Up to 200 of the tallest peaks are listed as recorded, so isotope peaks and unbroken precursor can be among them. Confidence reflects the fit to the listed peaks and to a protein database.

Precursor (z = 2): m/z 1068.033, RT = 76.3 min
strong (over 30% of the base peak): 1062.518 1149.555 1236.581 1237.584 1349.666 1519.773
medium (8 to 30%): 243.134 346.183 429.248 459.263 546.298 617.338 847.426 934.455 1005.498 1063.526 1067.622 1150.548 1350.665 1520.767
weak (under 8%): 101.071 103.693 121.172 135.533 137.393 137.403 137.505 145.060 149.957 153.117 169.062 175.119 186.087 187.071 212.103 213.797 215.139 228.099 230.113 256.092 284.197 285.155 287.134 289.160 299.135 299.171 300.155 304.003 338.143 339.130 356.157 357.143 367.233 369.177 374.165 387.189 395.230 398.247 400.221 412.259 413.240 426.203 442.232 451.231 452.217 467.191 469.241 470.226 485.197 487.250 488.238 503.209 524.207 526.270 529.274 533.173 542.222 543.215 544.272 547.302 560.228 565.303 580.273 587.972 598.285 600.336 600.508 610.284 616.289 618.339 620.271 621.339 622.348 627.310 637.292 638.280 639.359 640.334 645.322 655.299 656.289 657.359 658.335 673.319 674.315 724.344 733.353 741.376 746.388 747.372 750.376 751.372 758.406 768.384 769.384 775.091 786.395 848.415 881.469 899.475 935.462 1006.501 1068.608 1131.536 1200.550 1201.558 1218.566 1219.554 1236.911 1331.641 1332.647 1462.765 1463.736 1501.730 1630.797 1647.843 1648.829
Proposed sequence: IEGSTQGLISSGASTEASIGNR
Conf.: 99%
Theoretical neutral mass: 2134.0502 Da
Matched intensity: 76%
Backbone bonds with an ion: 20 of 21
Protein: Secreted protein (hcp, A0AAI8MNA1)
Protein positions: 9-30
Observed mass: 2134.051 Da
Matched peaks: 1236.581 (y13) | 1349.666 (y14) | 1237.584 (y13 isotope) | 1062.518 (y11) | 1149.555 (y12) | 1519.773 (y16) | 1350.665 (y14 isotope) | 346.183 (y3) | 934.455 (y9) | 617.338 (y6) | 1520.767 (y16 isotope) | 546.298 (y5) | 1150.548 (y12 isotope) | 243.134 (b2) | 1005.498 (y10) | 1063.526 (y11 isotope) | 847.426 (y8) | 459.263 (y4) | 786.395 (b8) | 1462.765 (y15) | 673.319 (b7) | 655.299 (b7-H2O) | 768.384 (b8-H2O) | 1647.843 (y17) | 175.119 (y1) | 746.388 (y7) | 300.155 (b3) | 299.171 (int. QGL) | 758.406 (a8) | 935.462 (y9 isotope) | 215.139 (a2) | 1218.566 (y13-H2O) | 230.113 (int. TQ) | 287.134 (int. TQG) | 1219.554 (y13-NH3) | 1630.797 (y17-NH3) | 645.322 (a7) | 769.384 (b8-H2O isotope) | 881.469 (b9-H2O) | 400.221 (int. TQGL) | 656.289 (b7-NH3) | 374.165 (int. GSTQ) | 616.289 (b6) | 470.226 (b5-H2O) | 186.087 (int. QG) | 1331.641 (y14-H2O) | 547.302 (y5 isotope) | 598.285 (b6-H2O) | 899.475 (b9) | 618.339 (y6 isotope) | 1501.730 (b16-NH3) | 289.160 (y2) | 212.103 (int. TQ-H2O) | 1332.647 (y14-H2O isotope) | 1006.501 (y10 isotope) | 369.177 (b4-H2O) | 610.284 (y13-NH3²⁺) | 488.238 (b5) | 1131.536 (y12-H2O) | 412.259 (int. QGLI) | 529.274 (y5-NH3) | 285.155 (int. IGN) | 187.071 (int. EG) | 284.197 (int. GLI) | 387.189 (b4) | 169.062 (int. EG-H2O) | 145.060 (int. GS) | 101.071 (imm(Q))

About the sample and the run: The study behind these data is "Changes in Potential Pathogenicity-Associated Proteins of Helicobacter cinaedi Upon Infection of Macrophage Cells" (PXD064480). Source organism: Helicobacter cinaedi CCUG 18818 = ATCC BAA-847. Enzymatic digestion was performed using trypsin. MS used: Q Exactive HF.